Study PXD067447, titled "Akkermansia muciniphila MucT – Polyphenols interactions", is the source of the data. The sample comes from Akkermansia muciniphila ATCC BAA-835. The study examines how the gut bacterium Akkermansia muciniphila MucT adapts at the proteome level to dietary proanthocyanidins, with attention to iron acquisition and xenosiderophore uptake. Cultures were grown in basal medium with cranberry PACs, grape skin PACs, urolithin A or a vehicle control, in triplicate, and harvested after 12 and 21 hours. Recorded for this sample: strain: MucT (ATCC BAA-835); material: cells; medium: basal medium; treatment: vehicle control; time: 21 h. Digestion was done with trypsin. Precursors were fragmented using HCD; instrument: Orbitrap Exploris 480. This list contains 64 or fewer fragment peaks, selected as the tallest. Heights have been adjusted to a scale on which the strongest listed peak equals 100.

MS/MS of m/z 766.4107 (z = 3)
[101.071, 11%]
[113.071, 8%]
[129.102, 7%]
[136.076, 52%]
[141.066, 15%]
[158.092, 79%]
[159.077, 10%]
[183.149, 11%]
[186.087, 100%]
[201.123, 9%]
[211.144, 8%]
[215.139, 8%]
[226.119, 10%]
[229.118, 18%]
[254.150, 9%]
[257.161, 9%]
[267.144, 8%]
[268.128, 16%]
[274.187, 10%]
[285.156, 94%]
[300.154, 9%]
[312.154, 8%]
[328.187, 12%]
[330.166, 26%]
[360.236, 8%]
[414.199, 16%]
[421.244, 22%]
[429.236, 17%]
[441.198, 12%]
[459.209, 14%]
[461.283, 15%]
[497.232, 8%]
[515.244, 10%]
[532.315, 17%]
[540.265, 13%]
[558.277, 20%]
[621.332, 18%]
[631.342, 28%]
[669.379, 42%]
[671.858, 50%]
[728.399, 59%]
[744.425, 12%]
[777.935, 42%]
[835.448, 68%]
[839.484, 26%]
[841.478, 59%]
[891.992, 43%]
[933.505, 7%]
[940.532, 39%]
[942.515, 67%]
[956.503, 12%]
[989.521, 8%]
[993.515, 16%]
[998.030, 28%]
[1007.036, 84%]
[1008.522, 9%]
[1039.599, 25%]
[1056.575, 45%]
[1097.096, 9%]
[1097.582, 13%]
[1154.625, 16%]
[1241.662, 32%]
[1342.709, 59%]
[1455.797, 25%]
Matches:
1) NAVETLDVITSDVTGIHATGRK: confident
PTMs: none; Formula: C97H165N29O35; Intensity explained: 76%; Protein match: Uncharacterized protein (Amuc_0513, B2UNY1); Residues: 695-716; Organism: Akkermansia muciniphila
Matched peaks: 129.102 [y_1-18] | 141.066 [int TG-18] | 158.092 [a_2] | 159.077 [int TG] | 186.087 [b_2] | 201.123 [int VT] | 215.139 [int TL] | 229.118 [int VE] | 257.161 [a_3] | 267.144 [b_3-18] | 268.128 [b_3-17] | 285.156 [b_3] | 300.154 [int AVE] | 312.154 [int VET-18] | 328.187 [int LDV] | 330.166 [int VET] | 360.236 [y_3] | 414.199 [b_4] | 429.236 [int TLDV] | 459.209 [int ETLD] | 461.283 [y_4] | 497.232 [b_5-18] | 515.244 [b_5] | 532.315 [y_5] | 621.332 [y_12^2] | 669.379 [y_6] | 671.858 [y_13^2] | 728.399 [y_14^2] | 777.935 [y_15^2] | 835.448 [y_16^2] | 839.484 [y_8] | 891.992 [y_17^2] | 933.505 [y_18-18^2] | 940.532 [y_9] | 942.515 [y_18^2] | 998.030 [y_19-18^2] | 1007.036 [y_19^2] | 1039.599 [y_10] | 1154.625 [y_11] | 1241.662 [y_12] | 1342.709 [y_13] | 1455.797 [y_14]